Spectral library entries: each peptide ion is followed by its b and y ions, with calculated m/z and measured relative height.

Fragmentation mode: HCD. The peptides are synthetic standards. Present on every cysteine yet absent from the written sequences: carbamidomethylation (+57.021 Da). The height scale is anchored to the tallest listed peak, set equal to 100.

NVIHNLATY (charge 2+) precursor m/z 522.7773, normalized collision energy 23
182.081 73 = y1 | 214.119 16 = b2 | 283.129 83 = y2 | 327.203 3 = b3
346.198 5 = b6 2+ | 354.166 5 = y3 | 381.716 12 = b7 2+ | 432.240 19 = b8 2+
464.262 4 = b4 | 578.305 6 = b5 | 581.293 1 = y5 | 691.389 26 = b6
718.352 3 = y6 | 762.426 100 = b7 | 831.436 21 = y7 | 863.473 57 = b8

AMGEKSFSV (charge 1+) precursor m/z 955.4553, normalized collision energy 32
203.085 38 = b2 | 205.118 6 = y2 | 260.106 43 = b3 | 389.149 61 = b4
517.244 24 = b5 | 567.314 58 = y5 | 604.276 100 = b6 | 696.356 6 = y6
751.344 42 = b7 | 753.378 24 = y7 | 838.376 29 = b8 | 884.418 6 = y8

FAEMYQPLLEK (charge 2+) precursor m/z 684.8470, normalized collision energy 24
147.113 10 = y1 | 219.113 85 = b2 | 276.155 16 = y2 | 348.155 76 = b3
389.239 12 = y3 | 445.753 4 = y7 2+ | 479.196 18 = b4 | 502.324 2 = y4
511.273 5 = y8 2+ | 575.794 9 = y9 2+ | 599.376 100 = y5 | 611.313 2 = y10 2+
642.259 12 = b5 | 727.435 36 = y6 | 770.318 12 = b6 | 890.498 94 = y7
980.455 2 = b8 | 1021.539 62 = y8 | 1093.539 3 = b9 | 1150.581 63 = y9
1221.618 17 = y10

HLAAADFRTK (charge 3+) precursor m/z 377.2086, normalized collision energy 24
147.113 10 = y1 | 248.160 5 = y2 | 251.150 17 = b2 | 276.169 100 = y4 2+
322.187 7 = b3 | 333.682 7 = y5 2+ | 369.201 5 = y6 2+ | 393.224 15 = b4
404.719 10 = y7 2+ | 440.238 20 = y8 2+ | 464.262 11 = b5 | 492.257 11 = b9 2+
496.780 14 = y9 2+ | 551.330 9 = y4 | 579.289 32 = b6 | 666.357 9 = y5
737.394 5 = y6

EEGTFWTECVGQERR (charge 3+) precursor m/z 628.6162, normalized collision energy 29
166.114 1 = y2 2+ | 175.119 3 = y1 | 259.092 4 = b2 | 316.114 1 = b3
323.175 1 = y5 2+ | 331.220 5 = y2 | 372.709 1 = y6 2+ | 452.725 6 = y7 2+
517.246 10 = y8 2+ | 567.770 53 = y9 2+ | 645.343 1 = y5 | 660.809 100 = y10 2+
734.344 52 = y11 2+ | 744.411 1 = y6 | 784.867 7 = y12 2+ | 813.378 42 = y13 2+
877.899 4 = y14 2+ | 904.442 1 = y7

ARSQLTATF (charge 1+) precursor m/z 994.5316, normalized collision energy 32
228.146 59 = b2 | 267.134 28 = y2 | 315.178 90 = b3 | 657.368 44 = b6
728.405 58 = b7 | 829.453 100 = b8

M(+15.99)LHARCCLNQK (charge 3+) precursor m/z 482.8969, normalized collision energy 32
147.113 25 = y1 | 275.171 6 = y2 | 398.186 10 = b3 | 473.196 15 = b7 2+
489.734 14 = y7 2+ | 525.253 58 = y8 2+ | 529.738 16 = b8 2+ | 586.760 31 = b9 2+
593.782 100 = y9 2+ | 650.324 21 = y10 2+ | 822.360 7 = y6 | 1172.512 6 = b9

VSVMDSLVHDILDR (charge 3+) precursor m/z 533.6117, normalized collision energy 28
175.119 9 = y1 | 187.108 27 = b2 | 384.704 5 = y6 2+ | 534.296 63 = y9 2+
591.809 30 = y10 2+ | 631.341 8 = y5 | 657.330 90 = y11 2+ | 706.864 86 = y12 2+
750.380 100 = y13 2+ | 768.400 17 = y6 | 867.468 6 = y7

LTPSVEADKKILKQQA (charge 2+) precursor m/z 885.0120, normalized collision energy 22
215.139 2 = b2 | 218.114 2 = y2 | 346.172 7 = y3 | 474.267 7 = y4
587.351 6 = y5 | 700.435 3 = y6 | 712.430 2 = b13 2+ | 776.459 14 = b14 2+
777.946 100 = y14 2+ | 813.399 8 = b8 | 828.470 5 = y15 2+ | 840.488 21 = b15 2+
941.494 2 = b9 | 956.625 12 = y8 | 1069.589 5 = b10 | 1071.652 4 = y9
1142.689 5 = y10 | 1182.673 5 = b11 | 1271.732 6 = y11 | 1295.757 7 = b12
1423.852 6 = b13 | 1554.885 2 = y14

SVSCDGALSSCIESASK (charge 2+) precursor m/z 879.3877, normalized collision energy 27
147.113 3 = y1 | 187.108 17 = b2 | 234.145 11 = y2 | 274.140 7 = b3
305.182 7 = y3 | 392.214 19 = y4 | 434.170 2 = b4 | 521.257 17 = y5
549.197 7 = b5 | 606.219 2 = b6 | 634.341 5 = y6 | 677.256 7 = b7
742.821 8 = y14 2+ | 786.337 23 = y15 2+ | 790.340 6 = b8 | 794.371 13 = y7
877.372 3 = b9 | 881.403 38 = y8 | 968.435 100 = y9 | 1081.519 69 = y10
1152.557 14 = y11 | 1209.578 31 = y12 | 1324.605 26 = y13 | 1366.561 2 = b13
1484.636 8 = y14 | 1571.668 12 = y15